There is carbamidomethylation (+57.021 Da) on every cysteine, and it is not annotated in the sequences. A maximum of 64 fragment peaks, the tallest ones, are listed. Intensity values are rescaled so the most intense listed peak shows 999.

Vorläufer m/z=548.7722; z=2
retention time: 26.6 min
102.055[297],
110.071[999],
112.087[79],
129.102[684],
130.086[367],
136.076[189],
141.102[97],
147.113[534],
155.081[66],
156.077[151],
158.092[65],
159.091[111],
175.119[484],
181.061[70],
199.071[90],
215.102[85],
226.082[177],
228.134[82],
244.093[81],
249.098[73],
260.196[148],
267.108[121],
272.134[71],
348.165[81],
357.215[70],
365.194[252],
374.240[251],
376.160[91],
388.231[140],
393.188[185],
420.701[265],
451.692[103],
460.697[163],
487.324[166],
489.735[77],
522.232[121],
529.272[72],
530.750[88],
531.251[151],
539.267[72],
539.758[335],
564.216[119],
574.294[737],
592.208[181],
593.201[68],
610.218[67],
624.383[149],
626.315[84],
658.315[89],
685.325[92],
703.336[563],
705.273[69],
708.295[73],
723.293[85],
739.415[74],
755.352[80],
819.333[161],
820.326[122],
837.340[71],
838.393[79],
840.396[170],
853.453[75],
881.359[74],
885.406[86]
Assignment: ENNDHINLK (very high)
PTMs: none | Monoisotopic mass: 1095.5309 Da | Backbone bonds with an ion: 7 of 8 | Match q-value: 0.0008 | Source protein: Small ubiquitin-related modifier 2 (SUMO2, P61956) | Residues: 13-21 | Species: Homo sapiens | Precursor neutral mass: 1095.530 Da | Specificity: one end was not made by the enzyme
What each peak is: 102.055 = a1 | 110.071 = immonium H | 129.102 = y1-H2O | 130.086 = y1-NH3 | 147.113 = y1 | 226.082 = b2-H2O | 228.134 = int IN | 244.093 = b2 | 260.196 = y2 | 357.215 = y3-NH3 | 365.194 = int HIN | 374.240 = y3 | 487.324 = y4 | 592.208 = b5-H2O | 593.201 = b5-NH3 | 610.218 = b5 | 624.383 = y5 | 739.415 = y6 | 819.333 = b7-H2O | 820.326 = b7-NH3 | 853.453 = y7

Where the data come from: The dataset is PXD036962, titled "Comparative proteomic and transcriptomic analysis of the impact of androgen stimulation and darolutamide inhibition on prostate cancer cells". The specimen is from Homo sapiens. Conditions of this sample: strain: VCaP; material: prostate cancer cell line. enzyme=trypsin. Peptides were fragmented with HCD and the spectra were recorded on Q Exactive Plus.